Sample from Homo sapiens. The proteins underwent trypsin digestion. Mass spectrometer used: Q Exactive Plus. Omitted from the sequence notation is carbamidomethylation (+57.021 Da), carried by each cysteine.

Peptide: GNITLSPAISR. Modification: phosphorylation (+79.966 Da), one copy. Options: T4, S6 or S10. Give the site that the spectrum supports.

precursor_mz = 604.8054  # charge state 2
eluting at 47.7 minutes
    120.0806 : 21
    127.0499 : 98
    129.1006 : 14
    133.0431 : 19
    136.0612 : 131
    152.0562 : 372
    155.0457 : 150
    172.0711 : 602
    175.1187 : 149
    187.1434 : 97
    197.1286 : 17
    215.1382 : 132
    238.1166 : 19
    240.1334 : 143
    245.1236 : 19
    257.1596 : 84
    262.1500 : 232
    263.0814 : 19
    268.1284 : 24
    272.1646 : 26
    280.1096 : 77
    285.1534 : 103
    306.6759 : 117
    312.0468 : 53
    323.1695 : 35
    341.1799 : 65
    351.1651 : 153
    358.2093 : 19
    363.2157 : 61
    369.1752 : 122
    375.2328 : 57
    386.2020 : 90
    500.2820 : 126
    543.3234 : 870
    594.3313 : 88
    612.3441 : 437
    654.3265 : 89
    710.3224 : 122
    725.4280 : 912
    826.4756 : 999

b4 at 386.2020 and y6 at 710.3224 can be matched with the modification on S6, but not with it on T4. Evidence: y2 at 262.1500, y3 at 375.2328 and y5 at 543.3234. Fits S6. Does not fit S10. The answer is S6, corresponding to GNITLS(+79.97)PAISR.

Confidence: 99%
Fragment assignments: 155.0457 = b2-NH3, 172.0711 = b2, 175.1187 = y1, 187.1434 = int. IT-CO, 197.1286 = int. IT-H2O, 215.1382 = int. IT, 245.1236 = y2-NH3, 257.1596 = a3, 262.1500 = y2, 268.1284 = b3-NH3, 272.1646 = y5++, 285.1534 = b3, 306.6759 = y6-H3PO4++, 358.2093 = y3-NH3, 363.2157 = y7-H3PO4++, 369.1752 = b4-NH3, 375.2328 = y3, 386.2020 = b4, 543.3234 = y5, 612.3441 = y6-H3PO4, 710.3224 = y6, 725.4280 = y7-H3PO4, 826.4756 = y8-H3PO4